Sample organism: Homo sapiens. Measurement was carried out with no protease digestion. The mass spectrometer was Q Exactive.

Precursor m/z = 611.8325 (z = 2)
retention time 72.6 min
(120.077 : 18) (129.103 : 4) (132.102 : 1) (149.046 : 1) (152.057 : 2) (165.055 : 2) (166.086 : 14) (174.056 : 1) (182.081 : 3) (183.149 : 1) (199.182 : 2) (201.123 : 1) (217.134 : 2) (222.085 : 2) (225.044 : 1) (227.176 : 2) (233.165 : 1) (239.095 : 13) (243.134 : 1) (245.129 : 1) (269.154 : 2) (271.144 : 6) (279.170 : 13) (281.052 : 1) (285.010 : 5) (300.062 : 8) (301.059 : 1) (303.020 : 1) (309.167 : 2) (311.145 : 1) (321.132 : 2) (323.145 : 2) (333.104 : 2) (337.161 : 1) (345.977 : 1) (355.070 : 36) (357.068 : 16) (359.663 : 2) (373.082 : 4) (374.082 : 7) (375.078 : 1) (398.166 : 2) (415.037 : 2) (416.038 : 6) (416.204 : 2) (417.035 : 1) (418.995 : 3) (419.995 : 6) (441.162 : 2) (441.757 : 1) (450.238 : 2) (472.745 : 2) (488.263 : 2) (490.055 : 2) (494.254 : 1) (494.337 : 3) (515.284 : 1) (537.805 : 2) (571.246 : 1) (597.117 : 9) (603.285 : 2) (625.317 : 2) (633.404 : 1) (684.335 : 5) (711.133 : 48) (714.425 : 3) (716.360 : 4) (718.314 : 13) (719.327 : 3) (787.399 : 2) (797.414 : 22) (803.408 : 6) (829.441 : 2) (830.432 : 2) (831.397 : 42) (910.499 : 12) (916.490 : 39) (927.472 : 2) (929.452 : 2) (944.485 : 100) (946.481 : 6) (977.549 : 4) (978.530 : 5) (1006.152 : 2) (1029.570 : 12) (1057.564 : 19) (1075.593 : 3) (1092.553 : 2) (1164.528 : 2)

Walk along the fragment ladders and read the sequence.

In neutral form, the 2+ precursor at m/z 611.8325 has a mass of 1221.650 Da.

With water plus a proton (19.018) as the starting point, the y ladder from the C-terminus reads:
y1 166.086: +147.068 = F
y2 279.170: +113.084 = L/I
y 978.530: +699.360 = a stretch that the mass alone does not identify
y 1075.593: +97.063 = P
Last y -> MH+ (whole peptide): 147.06 = F

b fragments, read from the N-terminus, starting with one proton (1.007):
b2 245.129: +244.122 = possibly F + P, or L/I + M (order not shown)
b4 488.263: +243.134 = possibly D + K, or R + S (order not shown)
b5 603.285: +115.022 = D
b6 718.314: +115.029 = D
b7 831.397: +113.083 = L/I
b8 944.485: +113.088 = L/I
b9 1057.564: +113.079 = L/I
Step from the last b ion to MH+ less water: 147.08 = F

Sequence with mass gaps: FP<243.134>DDLLLF. I and L are not distinguished.

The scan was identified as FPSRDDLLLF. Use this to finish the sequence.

SR weighs 243.133, for the gap of 243.134.
Its calculated mass is 1221.639 Da, and the precursor gives 1221.650.

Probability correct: 0.99
Peak assignments:
  944.49 b8
  831.40 b7
  916.49 a8
  1057.56 b9
  166.09 y1
  718.31 b6
  279.17 y2
  1029.57 a9
  803.41 a7
  684.34 int(PSRDDL)
  978.53 y8
  1075.59 y9
  359.66 b6(2+)
  217.13 a2
  416.20 b7(2+)
  927.47 b8-17
  603.29 b5
  488.26 b4
  472.75 b8(2+)
  245.13 b2
  571.25 int(PSRDD)